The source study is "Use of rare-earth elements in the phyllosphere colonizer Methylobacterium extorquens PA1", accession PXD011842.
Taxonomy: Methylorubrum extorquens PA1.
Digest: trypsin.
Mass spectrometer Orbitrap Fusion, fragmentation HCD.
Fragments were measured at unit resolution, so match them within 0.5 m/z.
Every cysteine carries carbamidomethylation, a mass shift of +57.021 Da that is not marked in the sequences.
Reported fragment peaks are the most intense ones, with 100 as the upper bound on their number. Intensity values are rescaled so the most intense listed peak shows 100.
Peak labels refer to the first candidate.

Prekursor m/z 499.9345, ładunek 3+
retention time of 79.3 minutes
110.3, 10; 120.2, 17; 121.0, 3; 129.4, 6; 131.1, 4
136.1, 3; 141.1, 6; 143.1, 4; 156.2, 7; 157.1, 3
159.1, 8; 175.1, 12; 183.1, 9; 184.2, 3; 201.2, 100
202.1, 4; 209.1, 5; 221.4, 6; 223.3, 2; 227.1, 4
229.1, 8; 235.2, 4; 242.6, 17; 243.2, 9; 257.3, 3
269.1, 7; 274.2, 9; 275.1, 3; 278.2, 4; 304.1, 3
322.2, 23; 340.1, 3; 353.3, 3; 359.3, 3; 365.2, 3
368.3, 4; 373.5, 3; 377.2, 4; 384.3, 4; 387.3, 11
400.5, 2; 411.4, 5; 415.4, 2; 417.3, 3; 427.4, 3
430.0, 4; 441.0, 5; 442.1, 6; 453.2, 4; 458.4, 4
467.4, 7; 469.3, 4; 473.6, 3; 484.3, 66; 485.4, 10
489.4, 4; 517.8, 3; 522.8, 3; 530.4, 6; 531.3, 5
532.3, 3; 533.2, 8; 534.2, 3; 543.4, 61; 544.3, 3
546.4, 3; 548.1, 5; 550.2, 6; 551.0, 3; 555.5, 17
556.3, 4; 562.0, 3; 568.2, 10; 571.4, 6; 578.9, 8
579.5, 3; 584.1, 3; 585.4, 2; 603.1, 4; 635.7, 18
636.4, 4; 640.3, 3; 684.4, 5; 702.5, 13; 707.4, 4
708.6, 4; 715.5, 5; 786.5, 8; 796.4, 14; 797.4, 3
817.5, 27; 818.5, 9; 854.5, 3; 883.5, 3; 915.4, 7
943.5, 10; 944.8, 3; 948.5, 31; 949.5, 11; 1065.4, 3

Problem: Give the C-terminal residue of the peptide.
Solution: R, arginine.

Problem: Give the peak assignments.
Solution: 110.3 [imm. H]; 120.2 [imm. F]; 175.1 [y1]; 201.2 [a2]; 229.1 [b2]; 242.6 [y4++]; 274.2 [y2]; 387.3 [y3]; 484.3 [y4]; 485.4 [y4 iso1]; 543.4 [y9++]; 550.2 [b5]; 555.5 [y5]; 578.9 [y10++]; 635.7 [y11++]; 702.5 [y6]; 796.4 [b7]; 797.4 [b7 iso1]; 817.5 [y7]; 818.5 [y7 iso1]; 943.5 [b8]; 948.5 [y8]; 949.5 [y8 iso1]

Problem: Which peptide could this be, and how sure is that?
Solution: DILAHMDFAPIVR (confidence 0.99)

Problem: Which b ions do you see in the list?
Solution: b2, b5, b7 and b8.

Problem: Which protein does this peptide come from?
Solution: Acyl CoA:acetate/3-ketoacid CoA transferase (KEC54_11815, A0A1P8QV87), residues 485 to 497 (shared; other genes: 1).

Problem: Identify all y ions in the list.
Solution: y1, y2, y3, y4, y5, y6, y7, y8, y9, y10 and y11.

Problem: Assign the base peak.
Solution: m/z 201.2 corresponds to a2, i.e. the first 2 residues (DI), charge 1+, minus CO.